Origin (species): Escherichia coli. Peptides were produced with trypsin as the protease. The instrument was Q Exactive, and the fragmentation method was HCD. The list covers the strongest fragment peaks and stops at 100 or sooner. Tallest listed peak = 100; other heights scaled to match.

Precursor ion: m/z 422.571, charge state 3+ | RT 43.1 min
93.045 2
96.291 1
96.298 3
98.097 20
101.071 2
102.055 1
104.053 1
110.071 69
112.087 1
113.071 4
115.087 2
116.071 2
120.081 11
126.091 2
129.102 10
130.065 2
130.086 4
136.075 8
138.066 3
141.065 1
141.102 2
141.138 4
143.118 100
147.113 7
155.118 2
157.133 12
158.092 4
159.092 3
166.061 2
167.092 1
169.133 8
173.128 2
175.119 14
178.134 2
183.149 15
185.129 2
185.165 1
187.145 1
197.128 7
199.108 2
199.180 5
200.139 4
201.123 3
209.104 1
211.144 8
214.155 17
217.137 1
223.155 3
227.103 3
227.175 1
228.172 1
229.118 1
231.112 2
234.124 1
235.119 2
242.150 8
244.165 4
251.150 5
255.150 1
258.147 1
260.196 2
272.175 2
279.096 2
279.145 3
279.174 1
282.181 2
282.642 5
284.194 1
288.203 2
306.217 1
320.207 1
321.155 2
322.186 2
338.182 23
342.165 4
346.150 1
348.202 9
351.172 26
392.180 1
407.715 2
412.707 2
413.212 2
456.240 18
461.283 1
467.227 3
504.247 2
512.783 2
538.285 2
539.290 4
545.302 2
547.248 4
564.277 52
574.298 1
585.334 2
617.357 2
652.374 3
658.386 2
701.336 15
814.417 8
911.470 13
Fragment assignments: 175.119 y1; 338.182 y2; 467.227 y3; 564.277 y4; 282.642 y4++; 701.336 y5; 351.172 y5++; 814.417 y6; 407.715 y6++; 911.470 y7; 456.240 y7++; 512.783 y8++; 242.150 b2; 158.092 y1-NH3; 321.155 y2-NH3; 547.248 y4-NH3; 342.165 y5-H2O++; 539.290 y9-H2O++; 143.118 a1; 214.155 a2; 157.133 int AL-CO; 183.149 int LP-CO; 185.129 int AL; 199.108 int PE-CO; 211.144 int LP; 223.155 int LH-CO; 227.103 int PE; 235.119 int HP; 251.150 int LH; 282.181 int ALP; 348.202 int PLH; 574.298 int PLHPE; 102.055 imm E; 110.071 imm H; 112.087 imm R-NH3; 136.075 imm Y
Call: [Carbamidomethyl]-LALPLHPEYR
Probability: 70%
Not ruled out: something unlisted, probability 30%
Neutral mass: 1264.691 Da